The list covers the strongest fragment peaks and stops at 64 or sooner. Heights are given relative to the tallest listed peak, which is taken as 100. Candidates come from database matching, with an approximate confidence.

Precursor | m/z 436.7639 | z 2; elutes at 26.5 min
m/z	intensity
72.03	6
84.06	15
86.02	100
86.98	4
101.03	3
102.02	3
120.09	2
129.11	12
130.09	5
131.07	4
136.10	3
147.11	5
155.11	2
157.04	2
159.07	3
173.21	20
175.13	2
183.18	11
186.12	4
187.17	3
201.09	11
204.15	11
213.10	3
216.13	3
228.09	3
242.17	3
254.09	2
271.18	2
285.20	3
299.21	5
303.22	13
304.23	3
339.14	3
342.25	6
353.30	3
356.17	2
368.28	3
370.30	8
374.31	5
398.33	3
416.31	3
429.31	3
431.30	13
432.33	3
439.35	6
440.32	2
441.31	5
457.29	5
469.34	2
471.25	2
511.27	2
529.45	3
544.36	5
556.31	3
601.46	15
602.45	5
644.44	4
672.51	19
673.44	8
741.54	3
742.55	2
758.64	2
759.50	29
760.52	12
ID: ISAGLGAVGK 99%
Modifications: none | Formula: C38H69N11O12 | Precursor mass error: +0.6 ppm | Backbone bonds with an ion: 9 of 9 | Measured neutral mass: 871.513 Da | Order not shown by the fragments: none
Fragment annotation:
mz,ion
72.03,V immonium
129.11,y1-H2O
147.11,y1
173.21,a2
183.18,b2-H2O
186.12,y2-H2O
201.09,b2
204.15,y2
254.09,b3-H2O
285.20,y3-H2O
303.22,y3
374.31,y4
431.30,y5
432.33,y5 M+1
544.36,y6
601.46,y7
602.45,y7 M+1
672.51,y8
673.44,y8 M+1
741.54,y9-H2O
759.50,y9
760.52,y9 M+1

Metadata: Organism of origin: Toxoplasma gondii. Proteolysis was carried out with trypsin. The spectra were recorded on Orbitrap Eclipse. Fragment m/z values are accurate only to about 0.5.